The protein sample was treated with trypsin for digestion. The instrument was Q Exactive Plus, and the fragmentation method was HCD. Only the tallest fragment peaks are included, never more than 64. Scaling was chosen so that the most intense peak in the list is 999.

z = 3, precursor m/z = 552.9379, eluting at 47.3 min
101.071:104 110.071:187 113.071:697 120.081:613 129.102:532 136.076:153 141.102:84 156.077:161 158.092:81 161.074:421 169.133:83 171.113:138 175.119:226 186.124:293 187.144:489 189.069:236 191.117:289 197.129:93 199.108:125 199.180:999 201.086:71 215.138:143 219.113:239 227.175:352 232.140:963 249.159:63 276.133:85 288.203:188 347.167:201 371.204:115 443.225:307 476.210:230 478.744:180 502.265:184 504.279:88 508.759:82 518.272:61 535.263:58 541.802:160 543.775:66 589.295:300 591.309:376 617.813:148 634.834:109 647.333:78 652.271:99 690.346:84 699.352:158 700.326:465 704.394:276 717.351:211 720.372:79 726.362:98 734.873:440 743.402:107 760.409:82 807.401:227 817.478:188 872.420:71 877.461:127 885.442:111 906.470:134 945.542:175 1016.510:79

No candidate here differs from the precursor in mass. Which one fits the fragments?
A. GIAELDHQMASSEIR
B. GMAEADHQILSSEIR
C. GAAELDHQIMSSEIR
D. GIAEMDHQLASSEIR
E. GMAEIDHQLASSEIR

GMAEADHQILSSEIR, candidate B.

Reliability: 99%
Explained peaks:
mz,ion
101.07,Q immonium
110.07,H immonium
158.09,y1-NH3
161.07,a2
175.12,y1
189.07,b2
288.20,y2
504.28,y4
541.80,y9++
591.31,y5
634.83,y11++
690.35,y12-H2O++
699.35,y12++
704.39,y6
726.36,y13-NH3++
734.87,y13++
817.48,y7
945.54,y8